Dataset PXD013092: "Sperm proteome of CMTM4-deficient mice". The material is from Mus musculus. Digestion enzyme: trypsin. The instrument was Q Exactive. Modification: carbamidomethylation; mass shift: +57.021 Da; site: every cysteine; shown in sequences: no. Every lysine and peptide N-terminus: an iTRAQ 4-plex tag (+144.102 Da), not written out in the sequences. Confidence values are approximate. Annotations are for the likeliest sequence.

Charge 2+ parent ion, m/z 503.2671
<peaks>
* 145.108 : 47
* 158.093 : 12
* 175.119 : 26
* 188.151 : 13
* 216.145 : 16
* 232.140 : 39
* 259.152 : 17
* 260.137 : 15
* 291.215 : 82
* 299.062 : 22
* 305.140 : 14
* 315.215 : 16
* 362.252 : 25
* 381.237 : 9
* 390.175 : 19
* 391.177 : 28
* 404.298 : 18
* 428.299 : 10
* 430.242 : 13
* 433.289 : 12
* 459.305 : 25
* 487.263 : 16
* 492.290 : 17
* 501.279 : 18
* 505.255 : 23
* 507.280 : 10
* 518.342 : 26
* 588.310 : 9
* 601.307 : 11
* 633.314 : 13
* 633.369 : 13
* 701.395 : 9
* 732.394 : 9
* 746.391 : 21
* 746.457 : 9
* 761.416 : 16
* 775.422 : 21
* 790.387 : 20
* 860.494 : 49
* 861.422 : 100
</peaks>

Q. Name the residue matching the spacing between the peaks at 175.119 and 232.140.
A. The observed gap, 57.021, agrees with the residue mass of glycine (G), 57.021.

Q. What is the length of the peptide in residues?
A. 8 residues.

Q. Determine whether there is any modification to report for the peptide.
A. No.

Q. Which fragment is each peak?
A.
mz,ion
145.108,whole tag
158.093,y1-NH3+
175.119,y1+
188.151,a1+
216.145,b1+
232.140,y2+
501.279,b4+
505.255,y4+
790.387,y7+

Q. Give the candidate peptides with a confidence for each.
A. AAVDLCGR
P(correct): 0.98